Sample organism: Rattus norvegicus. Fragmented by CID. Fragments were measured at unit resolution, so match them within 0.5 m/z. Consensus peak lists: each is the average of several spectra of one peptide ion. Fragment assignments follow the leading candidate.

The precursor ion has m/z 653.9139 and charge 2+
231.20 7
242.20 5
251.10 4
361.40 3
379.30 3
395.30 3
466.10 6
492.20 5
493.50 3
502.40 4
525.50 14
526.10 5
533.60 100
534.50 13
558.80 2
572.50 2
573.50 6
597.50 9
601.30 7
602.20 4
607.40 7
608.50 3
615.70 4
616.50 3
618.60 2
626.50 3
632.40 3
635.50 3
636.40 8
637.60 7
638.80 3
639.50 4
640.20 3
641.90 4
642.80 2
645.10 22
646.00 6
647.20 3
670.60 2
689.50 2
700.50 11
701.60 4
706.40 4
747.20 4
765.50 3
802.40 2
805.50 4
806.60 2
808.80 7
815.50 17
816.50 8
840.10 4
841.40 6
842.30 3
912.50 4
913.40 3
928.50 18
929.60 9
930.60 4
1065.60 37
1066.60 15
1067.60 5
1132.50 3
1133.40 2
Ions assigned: 242.20 [b(2)+]; 379.30 [b(3)+]; 492.20 [b(4)+]; 502.40 [y(4)+]; 533.60 [y(9)++]; 597.50 [y(10)++]; 601.30 [y(5)+]; 607.40 [b(5)+]; 608.50 [b(5)+ isotope]; 645.10 [precursor-H2O++]; 689.50 [b(6)-NH3+]; 700.50 [y(6)+]; 701.60 [y(6)+ isotope]; 706.40 [b(6)+]; 805.50 [b(7)+]; 806.60 [b(7)+ isotope]; 815.50 [y(7)+]; 816.50 [y(7)+ isotope]; 928.50 [y(8)+]; 929.60 [y(8)+ isotope]; 1065.60 [y(9)+]; 1066.60 [y(9)+ isotope]
Best candidate: IKHLDVVTLLR
Chance of being right: 99%
Calculated monoisotopic mass: 1305.8133 Da
Matched intensity: 62%
Bonds covered: 7 of 10
Residues whose order the peaks leave open: T8-R11